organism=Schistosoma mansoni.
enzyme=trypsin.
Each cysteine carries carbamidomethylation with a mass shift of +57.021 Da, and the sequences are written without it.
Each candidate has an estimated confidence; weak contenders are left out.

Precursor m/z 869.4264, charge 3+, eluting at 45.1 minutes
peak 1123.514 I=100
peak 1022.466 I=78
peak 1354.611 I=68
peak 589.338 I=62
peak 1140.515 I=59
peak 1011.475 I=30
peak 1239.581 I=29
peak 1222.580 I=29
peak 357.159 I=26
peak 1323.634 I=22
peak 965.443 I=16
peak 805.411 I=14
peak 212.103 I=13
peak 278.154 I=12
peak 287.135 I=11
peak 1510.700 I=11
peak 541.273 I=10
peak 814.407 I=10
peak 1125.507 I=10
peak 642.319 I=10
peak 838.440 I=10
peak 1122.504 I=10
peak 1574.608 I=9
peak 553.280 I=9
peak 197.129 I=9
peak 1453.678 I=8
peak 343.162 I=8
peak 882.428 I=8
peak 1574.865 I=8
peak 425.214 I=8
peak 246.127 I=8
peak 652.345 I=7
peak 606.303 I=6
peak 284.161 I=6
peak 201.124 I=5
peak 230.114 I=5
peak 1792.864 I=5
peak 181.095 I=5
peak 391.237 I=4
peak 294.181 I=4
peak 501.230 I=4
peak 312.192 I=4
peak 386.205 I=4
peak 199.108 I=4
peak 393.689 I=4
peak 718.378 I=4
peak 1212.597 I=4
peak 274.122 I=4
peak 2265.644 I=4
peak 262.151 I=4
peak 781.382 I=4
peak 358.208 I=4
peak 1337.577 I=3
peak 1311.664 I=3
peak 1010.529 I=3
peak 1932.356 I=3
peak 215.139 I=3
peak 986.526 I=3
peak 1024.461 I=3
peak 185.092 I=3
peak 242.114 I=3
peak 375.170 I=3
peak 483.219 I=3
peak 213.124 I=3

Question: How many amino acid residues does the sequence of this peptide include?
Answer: 24 amino acid residues.

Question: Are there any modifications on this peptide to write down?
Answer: Negative.

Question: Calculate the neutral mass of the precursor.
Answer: Computed: 2605.257 Da. Method: (m/z − 1.00728) × 3.

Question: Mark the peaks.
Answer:
* 278.154 = y2+ +MK
* 391.237 = y3+ +I
* 589.338 = y5+ +PT
* 718.378 = y6+ +E
* 805.411 = y7+ +S
* 965.443 = y8+ +C
* 483.219 = y8++
* 1022.466 = y9+ +G
* 1123.514 = y10+ +T
* 1222.580 = y11+ +V
* 1323.634 = y12+ +T
* 1792.864 = y16+
* 814.407 = b8+
* 1010.529 = b10+ +PV
* 642.319 = b12++ +CL
* 197.129 = internal-PV
* 199.108 = internal-TP
* 201.124 = internal-TV
* 212.103 = internal-PN
* 215.139 = internal-LT
* 246.127 = internal-CL-CO
* 274.122 = internal-CL
* 294.181 = internal-PTI-H2O
* 312.192 = internal-PTI
* 357.159 = internal-PVC
* 375.170 = internal-CLT
* 541.273 = internal-PNSNK

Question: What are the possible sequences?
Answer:
* ATPNSNKTPVCLTVTGCSEPTIMK (0.99)
Another precursor seems to contribute: SAAGVDVEETENLYSR/2 at m/z 870.41, with b3+ 230.114, y2+ 262.151, b4+ 287.135, b5+ 386.205, y3+ 425.214, b6+ 501.230, y5+ 652.345, y6+ 781.382, y7+ 882.428, y8+ 1011.475, y9+ 1140.515, y10+ 1239.581, y11+ 1354.611, y12+ 1453.678, y13+ 1510.700